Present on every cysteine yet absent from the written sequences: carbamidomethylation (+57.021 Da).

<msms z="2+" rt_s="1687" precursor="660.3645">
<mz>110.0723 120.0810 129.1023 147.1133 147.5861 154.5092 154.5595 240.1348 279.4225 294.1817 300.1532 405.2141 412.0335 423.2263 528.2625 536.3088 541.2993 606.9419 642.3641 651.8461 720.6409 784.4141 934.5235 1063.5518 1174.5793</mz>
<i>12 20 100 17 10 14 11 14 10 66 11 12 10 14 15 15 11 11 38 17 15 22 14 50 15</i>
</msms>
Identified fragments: y1 +K at 147.1133, y2 +F at 294.1817, y3 +E at 423.2263, y4 +I at 536.3088, y8 at 934.5235, y9 +E at 1063.5518, b7 at 784.4141, y1-H2O at 129.1023, y3-H2O at 405.2141, b2-NH3 at 240.1348, precursor-NH3++ at 651.8461, internal LDA at 300.1532, imm. F at 120.0810
Match: KQELDAVIEFK 0.99
Mods: none
Bonds covered: 6 of 10
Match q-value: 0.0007
From protein: Adenylate kinase active site lid domain-containing protein (ANN_20262, A0ABQ8SCL5)
Residues: 243-253
Species: Periplaneta americana

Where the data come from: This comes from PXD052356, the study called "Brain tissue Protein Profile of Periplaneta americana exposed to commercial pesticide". Organism: Periplaneta americana. Recorded for this sample: material: brain tissue; treatment: commercial pesticide (Laxman Rekha). The sample was digested using trypsin. Recorded with HCD fragmentation (instrument: Q Exactive).